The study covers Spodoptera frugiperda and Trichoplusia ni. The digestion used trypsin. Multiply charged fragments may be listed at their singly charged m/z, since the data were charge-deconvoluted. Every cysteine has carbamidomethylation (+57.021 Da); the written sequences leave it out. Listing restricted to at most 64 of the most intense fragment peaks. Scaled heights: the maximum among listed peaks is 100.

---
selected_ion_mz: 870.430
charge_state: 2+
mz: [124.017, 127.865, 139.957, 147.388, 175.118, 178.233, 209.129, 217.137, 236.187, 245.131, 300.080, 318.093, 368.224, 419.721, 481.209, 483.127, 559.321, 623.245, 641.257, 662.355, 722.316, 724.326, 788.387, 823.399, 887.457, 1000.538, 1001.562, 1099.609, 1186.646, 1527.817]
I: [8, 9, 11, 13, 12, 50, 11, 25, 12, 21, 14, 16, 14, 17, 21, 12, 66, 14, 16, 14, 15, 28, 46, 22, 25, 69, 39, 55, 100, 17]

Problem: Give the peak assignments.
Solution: 175.118 (y1), 300.080 (b3-18), 318.093 (b3), 559.321 (y5), 623.245 (b6-18), 641.257 (b6), 662.355 (y12^2+), 722.316 (b7-18), 788.387 (y7), 887.457 (y8), 1000.538 (y9), 1099.609 (y10), 1186.646 (y11)

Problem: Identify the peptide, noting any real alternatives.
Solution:
  DSDVHSVLVNDSPISR	99%

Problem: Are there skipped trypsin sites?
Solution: None were missed.

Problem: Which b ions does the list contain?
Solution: b3 and b6.

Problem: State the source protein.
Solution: GDP-D-glucose phosphorylase 1 (LOC113500143, A0A7E5W818, Trichoplusia ni), residues 97 to 112.

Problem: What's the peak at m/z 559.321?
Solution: m/z 559.321 represents y5, namely the last 5 residues (SPISR), charge 1+.